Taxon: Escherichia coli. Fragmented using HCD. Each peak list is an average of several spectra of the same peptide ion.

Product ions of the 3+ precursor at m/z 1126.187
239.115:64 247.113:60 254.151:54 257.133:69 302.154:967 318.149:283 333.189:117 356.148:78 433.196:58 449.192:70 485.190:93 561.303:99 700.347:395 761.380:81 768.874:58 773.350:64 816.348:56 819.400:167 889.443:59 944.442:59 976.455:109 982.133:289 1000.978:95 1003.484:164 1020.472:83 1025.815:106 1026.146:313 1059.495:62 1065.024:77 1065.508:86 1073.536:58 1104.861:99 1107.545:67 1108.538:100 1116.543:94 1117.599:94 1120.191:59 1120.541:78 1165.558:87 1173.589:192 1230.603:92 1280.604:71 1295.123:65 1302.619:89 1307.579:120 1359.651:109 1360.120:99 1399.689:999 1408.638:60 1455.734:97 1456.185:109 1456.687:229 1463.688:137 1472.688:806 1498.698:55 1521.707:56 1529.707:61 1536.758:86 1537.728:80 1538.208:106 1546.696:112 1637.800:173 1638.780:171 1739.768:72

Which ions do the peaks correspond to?
m/z 239.115: TH internal
m/z 302.154: b3
m/z 333.189: y3
m/z 356.148: PEE internal
m/z 433.196: b4
m/z 485.190: PEEE internal
m/z 561.303: y5
m/z 700.347: y13++
m/z 761.380: y7
m/z 768.874: y14++
m/z 819.400: y15++
m/z 889.443: y8
m/z 1000.978: y18++
m/z 1003.484: y9
m/z 1025.815: y26+++
m/z 1026.146: y26+++ isotope
m/z 1120.191: parent-H2O+++
m/z 1120.541: parent-H2O+++ isotope
m/z 1165.558: y20-NH3++
m/z 1173.589: y11
m/z 1230.603: y21++
m/z 1295.123: y22++
m/z 1302.619: y12
m/z 1359.651: y23++
m/z 1399.689: y13
m/z 1408.638: b24++
m/z 1463.688: y25-H2O++
m/z 1472.688: y25++
m/z 1529.707: y26-NH3++
m/z 1536.758: y14
m/z 1538.208: y26++
m/z 1637.800: y15
m/z 1638.780: y15 isotope
m/z 1739.768: b14

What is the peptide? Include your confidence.
MAVMPEEELWK(+31.99)TFDTHPEGLNQAEVESAR 99%